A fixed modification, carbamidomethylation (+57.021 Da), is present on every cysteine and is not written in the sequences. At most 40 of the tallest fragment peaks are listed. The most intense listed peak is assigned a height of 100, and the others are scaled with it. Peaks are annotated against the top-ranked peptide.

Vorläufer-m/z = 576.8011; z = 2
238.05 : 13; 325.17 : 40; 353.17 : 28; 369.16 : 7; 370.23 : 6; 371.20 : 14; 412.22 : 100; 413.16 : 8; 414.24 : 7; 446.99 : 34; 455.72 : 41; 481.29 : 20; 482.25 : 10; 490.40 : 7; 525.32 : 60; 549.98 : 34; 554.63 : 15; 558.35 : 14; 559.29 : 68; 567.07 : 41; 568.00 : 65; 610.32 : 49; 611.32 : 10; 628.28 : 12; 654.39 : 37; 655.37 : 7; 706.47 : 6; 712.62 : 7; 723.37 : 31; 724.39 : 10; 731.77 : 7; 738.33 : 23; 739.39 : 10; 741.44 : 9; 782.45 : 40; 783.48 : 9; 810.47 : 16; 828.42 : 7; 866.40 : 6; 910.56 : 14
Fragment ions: 238.05 = y2; 325.17 = y3; 412.22 = y4; 525.32 = y5; 654.39 = y6; 782.45 = y7; 910.56 = y8; 455.72 = y8^2+; 371.20 = b3; 628.28 = b5; 741.44 = b6; 828.42 = b7; 353.17 = b3-H2O; 481.29 = b4-H2O; 610.32 = b5-H2O; 723.37 = b6-H2O; 810.47 = b7-H2O; 568.00 = prec-H2O^2+; 413.16 = y4 13C; 655.37 = y6 13C; 783.48 = y7 13C
Best hit: EIQQELSSGR[Label:13C(6)]
Estimated confidence: 0.99
Formula: C40[13C]6H79N15O19 | Calculated monoisotopic mass: 1151.5878 Da | Error: -0.1 ppm | Explained intensity: 66% | Bonds covered: 7 of 9 | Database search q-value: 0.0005 | Species: Homo sapiens | Observed mass: 1151.588 Da | Order not shown by the fragments: E1-I2, G9-R10

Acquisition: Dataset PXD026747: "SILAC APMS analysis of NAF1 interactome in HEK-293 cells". The sample under study is from Homo sapiens. SILAC (light/medium/heavy) GFP-Trap IP, SDS-PAGE, ten gel slices, in-gel trypsin digestion, nanoLC on LTQ Orbitrap Elite, CID in ion trap. Experimental condition: strain: Flp-In T-REx 293; material: cells; time: 3 h induction. Enzyme used for proteolysis: trypsin. Analysis was carried out on LTQ Orbitrap Elite. Expect fragment mass errors of up to 0.5 m/z.